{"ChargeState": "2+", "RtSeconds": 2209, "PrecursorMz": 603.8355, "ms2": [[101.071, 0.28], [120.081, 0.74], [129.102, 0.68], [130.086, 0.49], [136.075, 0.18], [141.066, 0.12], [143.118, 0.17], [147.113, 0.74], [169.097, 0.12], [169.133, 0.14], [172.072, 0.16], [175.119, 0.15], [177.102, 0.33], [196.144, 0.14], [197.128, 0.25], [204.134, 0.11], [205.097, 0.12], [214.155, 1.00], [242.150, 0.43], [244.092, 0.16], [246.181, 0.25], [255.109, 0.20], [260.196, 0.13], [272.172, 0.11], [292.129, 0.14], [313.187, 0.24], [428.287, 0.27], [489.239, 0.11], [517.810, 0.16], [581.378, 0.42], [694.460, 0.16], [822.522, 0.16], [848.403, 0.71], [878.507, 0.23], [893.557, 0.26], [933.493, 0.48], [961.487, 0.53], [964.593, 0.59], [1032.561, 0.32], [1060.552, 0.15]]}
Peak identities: y1 at 147.113 | y2 at 246.181 | y8 at 878.507 | y9(2+) at 517.810 | b7 at 848.403 | b8 at 961.487 | b9 at 1060.552 | y1-H2O at 129.102 | y1-NH3 at 130.086 | a8 at 933.493 | a9 at 1032.561 | int(AGL) at 242.150 | F immonium at 120.081
First choice: D[Carbamidomethyl]RPFFAGLVK [moderate]; alternatively [Carbamidomethyl]-DRPFFAGLVK [very weak]
Protein: Nucleoside diphosphate kinase (NME1, A0A9L0RRS1)
Protein's organism: Equus caballus

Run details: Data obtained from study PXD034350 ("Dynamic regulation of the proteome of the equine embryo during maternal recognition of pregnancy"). Source organism: Equus caballus. Conditions of this sample: material: embryo (conceptus). Enzyme used for proteolysis: trypsin. Tandem mass spectra were obtained on Q Exactive HF by means of HCD fragmentation.